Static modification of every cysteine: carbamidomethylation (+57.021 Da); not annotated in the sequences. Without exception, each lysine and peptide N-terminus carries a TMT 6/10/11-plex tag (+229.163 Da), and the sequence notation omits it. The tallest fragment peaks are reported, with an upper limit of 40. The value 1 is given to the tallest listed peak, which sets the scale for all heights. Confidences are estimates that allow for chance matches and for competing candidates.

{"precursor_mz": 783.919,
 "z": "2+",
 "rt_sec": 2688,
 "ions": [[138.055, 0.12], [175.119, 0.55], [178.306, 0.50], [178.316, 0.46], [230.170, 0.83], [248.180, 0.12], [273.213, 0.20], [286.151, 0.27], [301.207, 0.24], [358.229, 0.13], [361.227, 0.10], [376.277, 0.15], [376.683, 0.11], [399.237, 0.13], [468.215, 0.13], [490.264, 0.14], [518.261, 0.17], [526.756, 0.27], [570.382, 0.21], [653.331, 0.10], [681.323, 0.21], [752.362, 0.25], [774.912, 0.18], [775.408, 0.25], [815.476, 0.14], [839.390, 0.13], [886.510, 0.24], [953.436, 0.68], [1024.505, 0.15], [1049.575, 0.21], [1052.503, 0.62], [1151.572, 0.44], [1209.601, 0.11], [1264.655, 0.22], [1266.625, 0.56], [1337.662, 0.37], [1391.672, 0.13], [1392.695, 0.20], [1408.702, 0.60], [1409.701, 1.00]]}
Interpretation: AGCYASNVVIQR
Confidence: 99%
Alternatives: nothing close
Calculated mass: 1565.8187 Da
Cleavages seen: 11 of 11
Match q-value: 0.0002
Measured neutral mass: 1565.823 Da
Residues whose order the peaks leave open: none
Fragment assignments: y1 at 175.119, intact tag at 230.170, a1 at 273.213, y2-NH3 at 286.151, b1 at 301.207, b2 at 358.229, y3-NH3 at 399.237, a3 at 490.264, b3 at 518.261, a4 at 653.331, b4 at 681.323, b5 at 752.362, p-H2O++ at 774.912, p-NH3++ at 775.408, y7 at 815.476, b6 at 839.390, y8 at 886.510, b7 at 953.436, a8 at 1024.505, y9 at 1049.575, b8 at 1052.503, b9 at 1151.572, y10 at 1209.601, b10 at 1264.655, y11 at 1266.625

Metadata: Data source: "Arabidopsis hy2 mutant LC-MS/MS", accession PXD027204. Sample: Arabidopsis thaliana. Seedlings lysed in urea/SDS buffer, FASP digestion, TMT6 labelling, offline pre-fractionation on Ultimate 3000, nano-LC-MS/MS on Orbitrap Fusion Lumos with EASY-nLC; Proteome Discoverer 2.1 and Scaffold Q+. Sample conditions: strain: Col-4; material: seedlings; genotype: wild type; medium: half-strength Murashige and Skoog, 1% sucrose, agar; fraction: 5. Enzyme used for proteolysis: trypsin. The instrument in this experiment was Orbitrap Fusion Lumos; ions were fragmented by HCD.